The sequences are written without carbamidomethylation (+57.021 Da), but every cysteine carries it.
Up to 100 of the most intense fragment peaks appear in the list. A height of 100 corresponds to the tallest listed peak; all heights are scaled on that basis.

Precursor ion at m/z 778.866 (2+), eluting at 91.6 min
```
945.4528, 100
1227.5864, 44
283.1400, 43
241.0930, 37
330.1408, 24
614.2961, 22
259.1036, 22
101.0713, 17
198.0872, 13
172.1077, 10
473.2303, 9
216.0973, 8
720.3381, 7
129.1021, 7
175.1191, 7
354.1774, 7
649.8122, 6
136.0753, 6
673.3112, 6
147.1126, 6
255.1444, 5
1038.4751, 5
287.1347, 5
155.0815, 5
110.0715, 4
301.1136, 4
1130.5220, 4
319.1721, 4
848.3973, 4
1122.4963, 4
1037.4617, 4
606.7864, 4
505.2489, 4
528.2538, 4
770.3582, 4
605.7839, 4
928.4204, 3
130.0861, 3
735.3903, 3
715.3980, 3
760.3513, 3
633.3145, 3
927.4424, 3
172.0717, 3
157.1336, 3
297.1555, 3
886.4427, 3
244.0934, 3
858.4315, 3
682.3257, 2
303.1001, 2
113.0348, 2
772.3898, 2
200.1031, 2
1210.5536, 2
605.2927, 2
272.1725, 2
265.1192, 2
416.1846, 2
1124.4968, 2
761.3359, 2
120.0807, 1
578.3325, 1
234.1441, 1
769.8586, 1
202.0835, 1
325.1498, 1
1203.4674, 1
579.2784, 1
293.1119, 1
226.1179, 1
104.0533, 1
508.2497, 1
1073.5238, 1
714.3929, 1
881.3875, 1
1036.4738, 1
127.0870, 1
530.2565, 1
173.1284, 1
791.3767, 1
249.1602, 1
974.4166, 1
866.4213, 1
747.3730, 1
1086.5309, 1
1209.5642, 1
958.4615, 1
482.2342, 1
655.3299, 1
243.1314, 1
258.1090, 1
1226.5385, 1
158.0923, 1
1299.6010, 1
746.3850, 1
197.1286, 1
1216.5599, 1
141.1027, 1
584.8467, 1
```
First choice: [+43.0058]-SQAPGQPGASQWGSR (prob. 99%)
Modified residues: carbamylation on the N-terminus | Elemental formula: C64H97N23O23 | Theoretical neutral mass: 1555.7128 Da | Intensity explained: 77% | Bond coverage: 12 of 14 | Observed mass: 1555.717 Da | Residues the ladder does not order: S1-Q2, G13-S14
Assignments:
  101.0713 imm Q
  127.0870 int PG-CO
  155.0815 int PG
  158.0923 y1-NH3
  172.1077 int QA-CO
  175.1191 y1
  198.0872 int SQ-H2O
  200.1031 int QA
  216.0973 int SQ
  226.1179 int QP
  241.0930 b2-H2O
  259.1036 b2
  283.1400 int PGQ
  287.1347 int ASQ
  297.1555 int QAP
  319.1721 y3
  330.1408 b3
  354.1774 int QAPG
  416.1846 y8-NH3^2
  473.2303 y9^2
  505.2489 y4
  508.2497 int PGQPGA
  528.2538 y10-H2O^2
  605.2927 y12-H2O^2
  605.7839 y12-NH3^2
  614.2961 y12^2
  633.3145 y5
  649.8122 y13^2
  720.3381 y6
  769.8586 precursor-H2O^2
  770.3582 precursor-NH3^2
  791.3767 y7
  848.3973 y8
  927.4424 y9-H2O
  928.4204 y9-NH3
  945.4528 y9
  1073.5238 y10
  1130.5220 y11
  1209.5642 y12-H2O
  1210.5536 y12-NH3
  1227.5864 y12

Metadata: The sample originates from Homo sapiens. Sample details: material: cell line; strain: SNU119. Protease used: trypsin. MS2 fragmentation method: HCD.